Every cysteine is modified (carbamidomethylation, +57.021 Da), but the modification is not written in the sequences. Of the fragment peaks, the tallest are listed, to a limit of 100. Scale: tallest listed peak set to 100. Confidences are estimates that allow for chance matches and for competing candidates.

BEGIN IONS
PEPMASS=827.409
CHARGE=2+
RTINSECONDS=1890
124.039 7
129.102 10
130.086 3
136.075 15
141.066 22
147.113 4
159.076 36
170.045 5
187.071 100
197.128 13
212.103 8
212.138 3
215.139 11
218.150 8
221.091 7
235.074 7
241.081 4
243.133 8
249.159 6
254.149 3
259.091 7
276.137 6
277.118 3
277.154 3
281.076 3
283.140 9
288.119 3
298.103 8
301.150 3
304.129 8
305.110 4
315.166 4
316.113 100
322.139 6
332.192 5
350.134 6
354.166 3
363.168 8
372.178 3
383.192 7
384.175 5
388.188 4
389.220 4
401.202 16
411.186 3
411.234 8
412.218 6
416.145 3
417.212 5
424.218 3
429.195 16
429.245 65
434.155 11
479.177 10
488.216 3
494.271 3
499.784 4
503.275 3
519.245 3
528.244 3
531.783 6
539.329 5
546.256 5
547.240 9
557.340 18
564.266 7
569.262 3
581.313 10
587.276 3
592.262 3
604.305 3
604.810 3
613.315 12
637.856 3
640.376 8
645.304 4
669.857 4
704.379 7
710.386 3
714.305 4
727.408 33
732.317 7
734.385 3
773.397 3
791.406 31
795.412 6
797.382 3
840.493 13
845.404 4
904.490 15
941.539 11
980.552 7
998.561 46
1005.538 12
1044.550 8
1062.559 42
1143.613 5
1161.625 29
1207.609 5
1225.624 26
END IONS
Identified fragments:
129.102 → y1-H2O
130.086 → y1-NH3
136.075 → immonium Y
147.113 → y1
159.076 → a2
187.071 → b2
197.128 → internal TI-H2O
212.103 → internal PN
215.139 → internal TI
218.150 → y2
221.091 → internal YG
235.074 → internal SM(+15.99)
241.081 → internal EE-H2O
243.133 → internal EI
249.159 → internal IY-CO
259.091 → internal EE
276.137 → internal M(+15.99)K
277.154 → internal IY
283.140 → internal PNA
288.119 → a3
298.103 → b3-H2O
304.129 → internal YGT-H2O
315.166 → y3-NH3
316.113 → b3
322.139 → internal YGT
332.192 → y3
354.166 → internal EEI-H2O
363.168 → internal SM(+15.99)K
372.178 → internal EEI
401.202 → a4
411.186 → b4-H2O
411.234 → y4-H2O
412.218 → y4-NH3
429.195 → b4
429.245 → y4
494.271 → y9-H2O^2+
499.784 → y10-CH4SO^2+
503.275 → y9^2+
531.783 → y10^2+
557.340 → y5
564.266 → a5
581.313 → y11-CH4SO^2+
592.262 → b5
604.305 → y11-H2O^2+
604.810 → y11-H2O^2+ 13C
613.315 → y11^2+
637.856 → y12-CH4SO^2+
640.376 → y6-CH4SO
669.857 → y12^2+
704.379 → y6
727.408 → y7-CH4SO
732.317 → b7-H2O
734.385 → y13^2+
773.397 → y7-H2O
791.406 → y7
795.412 → prec-CH4SO^2+
840.493 → y8-CH4SO
845.404 → b8-H2O
904.490 → y8
941.539 → y9-CH4SO
998.561 → y10-CH4SO
1005.538 → y9
1044.550 → y10-H2O
1062.559 → y10
1161.625 → y11-CH4SO
1207.609 → y11-H2O
1225.624 → y11
Likeliest peptide: GEEIYGTISM(+15.99)KPNAK - 99%
PTMs: oxidation on M10 | Formula: C71H116N18O25S | Monoisotopic mass: 1652.8080 Da | Cleavages seen: 13 of 14 | From protein: Protein arginine N-methyltransferase 8 (PRMT8, Q9NR22) | Protein's organism: Homo sapiens

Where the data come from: The biological source of the sample is Homo sapiens. Protein digestion was performed with trypsin. The method of fragmentation was HCD.